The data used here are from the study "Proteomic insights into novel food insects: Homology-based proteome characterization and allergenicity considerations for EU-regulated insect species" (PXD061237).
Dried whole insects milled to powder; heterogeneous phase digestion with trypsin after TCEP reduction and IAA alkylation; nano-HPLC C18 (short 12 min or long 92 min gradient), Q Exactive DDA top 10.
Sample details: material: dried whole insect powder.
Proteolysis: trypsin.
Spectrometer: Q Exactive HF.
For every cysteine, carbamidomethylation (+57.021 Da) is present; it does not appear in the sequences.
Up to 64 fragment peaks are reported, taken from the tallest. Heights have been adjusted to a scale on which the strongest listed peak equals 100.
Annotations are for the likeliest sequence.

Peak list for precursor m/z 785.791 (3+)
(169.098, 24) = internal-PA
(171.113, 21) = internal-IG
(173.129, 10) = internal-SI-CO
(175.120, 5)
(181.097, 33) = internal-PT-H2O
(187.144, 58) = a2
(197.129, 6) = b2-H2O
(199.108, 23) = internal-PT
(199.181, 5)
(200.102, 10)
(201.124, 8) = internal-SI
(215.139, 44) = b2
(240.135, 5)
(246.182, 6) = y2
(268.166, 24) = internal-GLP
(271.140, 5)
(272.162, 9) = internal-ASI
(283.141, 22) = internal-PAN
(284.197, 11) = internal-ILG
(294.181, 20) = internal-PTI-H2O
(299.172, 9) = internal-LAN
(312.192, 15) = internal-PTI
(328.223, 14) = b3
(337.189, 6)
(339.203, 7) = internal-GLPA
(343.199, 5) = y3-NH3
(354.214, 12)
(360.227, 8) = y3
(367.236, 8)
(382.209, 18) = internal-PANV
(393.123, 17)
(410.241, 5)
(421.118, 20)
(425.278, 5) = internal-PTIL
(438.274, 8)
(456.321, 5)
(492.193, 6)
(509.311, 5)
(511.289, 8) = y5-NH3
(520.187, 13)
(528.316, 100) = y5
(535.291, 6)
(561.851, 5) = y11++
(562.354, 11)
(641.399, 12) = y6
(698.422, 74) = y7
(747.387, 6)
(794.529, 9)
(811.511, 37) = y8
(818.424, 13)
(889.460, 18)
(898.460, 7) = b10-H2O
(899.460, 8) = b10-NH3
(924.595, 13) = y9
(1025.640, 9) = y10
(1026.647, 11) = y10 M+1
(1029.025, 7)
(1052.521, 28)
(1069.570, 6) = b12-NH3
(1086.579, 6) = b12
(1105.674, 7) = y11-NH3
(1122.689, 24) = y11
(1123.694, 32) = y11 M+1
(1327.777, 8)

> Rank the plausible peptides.
TILANSASASIGFPTILGLPANVK [99%]

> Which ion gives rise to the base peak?
That peak, m/z 528.316, is y5: the last 5 residues (PANVK), charge 1+.